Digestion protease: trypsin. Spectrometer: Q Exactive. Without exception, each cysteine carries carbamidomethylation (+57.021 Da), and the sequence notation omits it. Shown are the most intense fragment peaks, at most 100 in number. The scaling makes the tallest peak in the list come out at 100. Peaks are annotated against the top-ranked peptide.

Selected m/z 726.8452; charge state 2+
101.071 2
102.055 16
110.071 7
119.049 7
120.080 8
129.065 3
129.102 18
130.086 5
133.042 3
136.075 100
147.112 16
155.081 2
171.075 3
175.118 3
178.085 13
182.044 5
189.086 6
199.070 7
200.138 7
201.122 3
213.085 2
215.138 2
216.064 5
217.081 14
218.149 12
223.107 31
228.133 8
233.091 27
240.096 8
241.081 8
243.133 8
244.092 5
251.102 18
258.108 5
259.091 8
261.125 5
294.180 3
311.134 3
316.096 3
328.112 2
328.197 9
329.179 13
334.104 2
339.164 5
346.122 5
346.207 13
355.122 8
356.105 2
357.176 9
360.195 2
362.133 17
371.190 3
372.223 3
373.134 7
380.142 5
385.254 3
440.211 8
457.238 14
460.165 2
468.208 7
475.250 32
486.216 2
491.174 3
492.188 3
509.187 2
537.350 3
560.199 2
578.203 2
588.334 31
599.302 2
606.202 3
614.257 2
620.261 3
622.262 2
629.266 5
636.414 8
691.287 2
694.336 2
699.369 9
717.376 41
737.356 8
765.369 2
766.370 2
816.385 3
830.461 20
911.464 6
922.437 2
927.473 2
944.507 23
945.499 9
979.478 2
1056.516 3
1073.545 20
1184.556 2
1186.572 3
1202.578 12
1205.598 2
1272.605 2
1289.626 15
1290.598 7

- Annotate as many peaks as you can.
  y1 at 147.112 | y2 at 218.149 | y3 at 346.207 | y4 at 475.250 | y5 at 588.334 | y6 at 717.376 | y7 at 830.461 | y8 at 944.507 | y9 at 1073.545 | y10 at 1202.578 | y11 at 1289.626 | b2 at 251.102 | b3 at 380.142 | b4 at 509.187 | y1-H2O at 129.102 | y1-NH3 at 130.086 | y2-H2O at 200.138 | y2-NH3 at 201.122 | y3-H2O at 328.197 | y3-NH3 at 329.179 | y4-H2O at 457.238 | y6-H2O at 699.369 | y8-NH3 at 927.473 | y9-NH3 at 1056.516 | b2-H2O at 233.091 | b3-H2O at 362.133 | b4-H2O at 491.174 | b5-NH3 at 606.202 | a2 at 223.107 | int SE-CO at 189.086 | int SE-H2O at 199.070 | int LE-CO at 215.138 | int SE at 217.081 | int NL at 228.133 | int EQ-H2O at 240.096 | int EE-H2O at 241.081 | int LE at 243.133 | int EN at 244.092 | int EQ at 258.108 | int EE at 259.091 | int SEE-H2O at 328.112 | int ENL-H2O at 339.164 | int SEE at 346.122 | int EEN-H2O at 355.122 | int ENL at 357.176 | int IEQ at 371.190 | int EEN at 373.134 | int SEEN at 460.165 | int EENL at 486.216 | immonium Q at 101.071 | immonium E at 102.055 | immonium Y at 136.075

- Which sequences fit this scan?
  YSEENLEIEQAK - 0.99

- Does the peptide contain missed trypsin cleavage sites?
  No missed cleavages.